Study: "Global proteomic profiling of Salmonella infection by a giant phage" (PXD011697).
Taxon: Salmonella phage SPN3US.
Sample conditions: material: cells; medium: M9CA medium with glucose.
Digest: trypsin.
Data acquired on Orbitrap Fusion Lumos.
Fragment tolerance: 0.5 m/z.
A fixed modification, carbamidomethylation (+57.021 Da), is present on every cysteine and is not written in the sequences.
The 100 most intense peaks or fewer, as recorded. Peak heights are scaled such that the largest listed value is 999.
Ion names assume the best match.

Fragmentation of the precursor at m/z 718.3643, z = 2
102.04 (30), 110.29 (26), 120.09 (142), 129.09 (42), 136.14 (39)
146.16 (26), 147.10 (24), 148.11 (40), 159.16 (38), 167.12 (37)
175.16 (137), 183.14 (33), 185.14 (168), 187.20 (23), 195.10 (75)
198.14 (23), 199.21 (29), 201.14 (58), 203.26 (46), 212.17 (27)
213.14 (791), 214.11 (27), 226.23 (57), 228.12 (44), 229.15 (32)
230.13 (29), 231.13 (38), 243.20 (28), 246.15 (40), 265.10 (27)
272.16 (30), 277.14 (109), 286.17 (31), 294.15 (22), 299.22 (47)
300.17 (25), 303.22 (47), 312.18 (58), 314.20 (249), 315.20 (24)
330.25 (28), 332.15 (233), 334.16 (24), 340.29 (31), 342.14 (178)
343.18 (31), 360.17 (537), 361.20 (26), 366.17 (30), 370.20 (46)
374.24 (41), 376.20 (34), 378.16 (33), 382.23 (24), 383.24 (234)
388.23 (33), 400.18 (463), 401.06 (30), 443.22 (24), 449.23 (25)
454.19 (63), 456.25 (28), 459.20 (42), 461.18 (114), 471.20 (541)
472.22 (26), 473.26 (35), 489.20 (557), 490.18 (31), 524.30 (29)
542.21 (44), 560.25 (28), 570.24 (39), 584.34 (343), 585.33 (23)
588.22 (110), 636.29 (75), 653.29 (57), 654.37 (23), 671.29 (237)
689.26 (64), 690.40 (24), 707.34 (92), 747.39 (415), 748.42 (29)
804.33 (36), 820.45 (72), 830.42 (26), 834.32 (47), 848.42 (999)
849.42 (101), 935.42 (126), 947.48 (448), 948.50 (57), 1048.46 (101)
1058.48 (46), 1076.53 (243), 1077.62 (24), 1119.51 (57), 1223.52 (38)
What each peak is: 175.16 is y1, 303.22 is y2, 400.18 is y3, 471.20 is y4, 584.34 is y5, 747.39 is y6, 848.42 is y7, 947.48 is y8, 1076.53 is y9, 1223.52 is y10, 213.14 is b2, 360.17 is b3, 489.20 is b4, 588.22 is b5, 689.26 is b6, 286.17 is y2-NH3, 382.23 is y3-H2O, 383.24 is y3-NH3, 454.19 is y4-NH3, 830.42 is y7-H2O, 1058.48 is y9-H2O, 195.10 is b2-H2O, 342.14 is b3-H2O, 570.24 is b5-H2O, 671.29 is b6-H2O, 834.32 is b7-H2O, 185.14 is a2, 332.15 is a3, 461.18 is a4, 560.25 is a5, 120.09 is imm(F), 136.14 is imm(Y), 361.20 is b3 M+1, 401.06 is y3 M+1, 472.22 is y4 M+1, 490.18 is b4 M+1, 585.33 is y5 M+1, 690.40 is b6 M+1, 748.42 is y6 M+1, 849.42 is y7 M+1, 948.50 is y8 M+1, 1077.62 is y9 M+1
Hits:
1) [+26.0157]-EGFEVTYLAPQR [probable]
PTMs: an acetaldehyde adduct on the N-terminus
Explained intensity: 75%
Bonds covered: 10 of 11
Measured neutral mass: 1434.714 Da
Residues the ladder does not order: E1-G2